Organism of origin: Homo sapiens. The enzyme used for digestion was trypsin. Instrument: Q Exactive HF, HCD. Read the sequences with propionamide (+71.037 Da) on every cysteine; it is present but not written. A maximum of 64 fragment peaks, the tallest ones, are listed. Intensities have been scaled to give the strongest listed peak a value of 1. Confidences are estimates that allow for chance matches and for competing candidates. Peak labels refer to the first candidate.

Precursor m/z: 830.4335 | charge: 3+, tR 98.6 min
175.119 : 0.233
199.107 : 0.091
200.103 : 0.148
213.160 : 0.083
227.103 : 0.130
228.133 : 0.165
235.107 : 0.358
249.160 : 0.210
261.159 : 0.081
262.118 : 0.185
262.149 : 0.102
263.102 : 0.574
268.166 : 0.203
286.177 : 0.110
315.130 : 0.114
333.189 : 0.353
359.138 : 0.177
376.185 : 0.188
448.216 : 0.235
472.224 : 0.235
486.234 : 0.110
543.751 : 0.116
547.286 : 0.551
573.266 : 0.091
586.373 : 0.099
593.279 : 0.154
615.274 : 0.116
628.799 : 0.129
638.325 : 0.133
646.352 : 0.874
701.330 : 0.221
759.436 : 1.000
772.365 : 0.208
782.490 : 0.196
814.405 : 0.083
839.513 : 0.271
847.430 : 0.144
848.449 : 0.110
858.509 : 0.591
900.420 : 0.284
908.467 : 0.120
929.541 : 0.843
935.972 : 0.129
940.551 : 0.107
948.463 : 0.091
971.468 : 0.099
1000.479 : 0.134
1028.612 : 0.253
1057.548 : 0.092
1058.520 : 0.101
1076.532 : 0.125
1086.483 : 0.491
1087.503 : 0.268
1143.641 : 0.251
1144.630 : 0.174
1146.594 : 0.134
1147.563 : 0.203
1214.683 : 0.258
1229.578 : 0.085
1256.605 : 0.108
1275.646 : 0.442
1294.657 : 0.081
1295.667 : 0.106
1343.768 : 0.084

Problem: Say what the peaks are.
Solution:
175.119: y1
262.149: y2
333.189: y3
448.216: y4
547.286: y5
646.352: y6
759.436: y7
858.509: y8
929.541: y9
1028.612: y10
1143.641: y11
1214.683: y12
1057.548: y21++
263.102: b2
376.185: b3
948.463: b8
1147.563: b11
235.107: a2
200.103: internal AQ
213.160: internal VL
261.159: internal FI
315.130: internal QAD
359.138: internal PNM[+15.9949]
472.224: internal IPNM[+15.9949]

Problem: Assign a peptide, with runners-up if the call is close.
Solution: DFIPNM[+15.9949]ITGAAQADVAVLVVDASR (confidence 99%)

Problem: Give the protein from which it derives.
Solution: HBS1-like protein (HBS1L, Q9Y450), residues 350 to 373.

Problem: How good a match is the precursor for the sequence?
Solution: Computed m/z 830.4283, giving +6.2 ppm error.